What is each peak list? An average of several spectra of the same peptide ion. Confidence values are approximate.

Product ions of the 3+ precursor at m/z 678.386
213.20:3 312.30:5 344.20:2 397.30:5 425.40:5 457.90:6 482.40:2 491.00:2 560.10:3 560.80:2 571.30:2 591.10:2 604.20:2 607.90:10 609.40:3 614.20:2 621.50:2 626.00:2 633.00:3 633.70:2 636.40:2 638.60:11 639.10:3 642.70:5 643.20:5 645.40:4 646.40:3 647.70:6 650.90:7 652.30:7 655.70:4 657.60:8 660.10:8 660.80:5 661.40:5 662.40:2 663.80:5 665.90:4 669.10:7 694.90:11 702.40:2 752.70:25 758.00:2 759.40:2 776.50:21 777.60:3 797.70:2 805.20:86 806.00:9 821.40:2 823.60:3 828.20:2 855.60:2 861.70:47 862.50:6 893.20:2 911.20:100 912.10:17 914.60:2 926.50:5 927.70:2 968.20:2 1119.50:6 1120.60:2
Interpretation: VIVLGYIRPELNYAGLDK 99%
Modifications: none
Formula: C95H153N23O26
Monoisotopic mass: 2032.1357 Da
Bond coverage: 7 of 17
Protein match: Riboflavin kinase (fmn1, O74866)
Location: 114-131
Stretches of unproven order: V1-I2, P9-K18
Annotation: 213.20 is b2; 312.30 is b3; 425.40 is b4; 482.40 is b5; 607.90 is y16+++; 638.60 is y11++; 645.40 is b6; 694.90 is y12++; 776.50 is y13++; 805.20 is y14++; 861.70 is y15++; 911.20 is y16++; 914.60 is b8; 1119.50 is y10; 1120.60 is y10 iso1

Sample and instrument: Taxon: Schizosaccharomyces pombe. Fragmentation method: CID. MS2 resolution: low (0.5 m/z tolerance).